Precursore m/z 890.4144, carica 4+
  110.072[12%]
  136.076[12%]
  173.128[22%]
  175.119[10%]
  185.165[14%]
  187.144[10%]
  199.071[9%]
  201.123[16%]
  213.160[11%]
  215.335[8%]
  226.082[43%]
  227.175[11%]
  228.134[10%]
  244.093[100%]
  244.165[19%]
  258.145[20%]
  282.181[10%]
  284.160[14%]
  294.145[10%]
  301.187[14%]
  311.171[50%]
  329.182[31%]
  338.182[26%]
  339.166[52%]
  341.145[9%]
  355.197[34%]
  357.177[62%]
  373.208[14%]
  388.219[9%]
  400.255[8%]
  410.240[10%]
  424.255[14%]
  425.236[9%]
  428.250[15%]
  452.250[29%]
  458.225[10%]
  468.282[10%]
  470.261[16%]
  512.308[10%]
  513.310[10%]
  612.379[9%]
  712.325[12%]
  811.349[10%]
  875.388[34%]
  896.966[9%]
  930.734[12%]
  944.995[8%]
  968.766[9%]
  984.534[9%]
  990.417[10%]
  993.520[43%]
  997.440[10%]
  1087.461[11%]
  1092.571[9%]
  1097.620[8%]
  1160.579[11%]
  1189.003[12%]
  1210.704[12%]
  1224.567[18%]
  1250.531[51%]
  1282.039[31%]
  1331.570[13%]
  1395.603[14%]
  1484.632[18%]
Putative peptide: ENILVSLGAVGEGFHNYHHSFPYDYSASEYR (almost certain, 99%)
Modifications: none; Calculated monoisotopic mass: 3557.6276 Da; Precursor mass error: +0.2 ppm; Matched intensity: 61%; Protein's organism: Homo sapiens; Measured neutral mass: 3557.628 Da; Order not fixed by the main ion series: E1-N2, S6-L7, G8-A9, G11-E12, G13-H18, S20-F21, P22-Y23, S26-E29
Fragment annotation: 244.093 is b2, 357.177 is b3, 339.166 is b3-H2O, 1250.531 is y10, 226.082 is b2-H2O, 875.388 is y7, 329.182 is a3, 1282.039 is y21^2+, 452.250 is b4-H2O, 338.182 is y2, 173.128 is internal SL-CO, 258.145 is internal SLG, 1484.632 is y12, 201.123 is internal SL, 470.261 is b4, 185.165 is internal LV-CO, 1395.603 is y24^2+, 1331.570 is y22^2+, 110.072 is imm(H), 136.076 is imm(Y), 712.325 is y6, 1189.003 is y19^2+, 930.734 is y24^3+, 213.160 is internal LV, 227.175 is internal IL, 997.440 is y26^3+, 228.134 is internal NI, 175.119 is y1, 811.349 is y13^2+, 990.417 is y8

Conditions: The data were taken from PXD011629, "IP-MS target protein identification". Experimental condition: material: SDS-PAGE gel band of immunoprecipitate; treatment: immunoprecipitation with monoclonal antibody; extract: antibody pull-down, in-gel digest. Proteins were digested with trypsin. Dissociation method: HCD.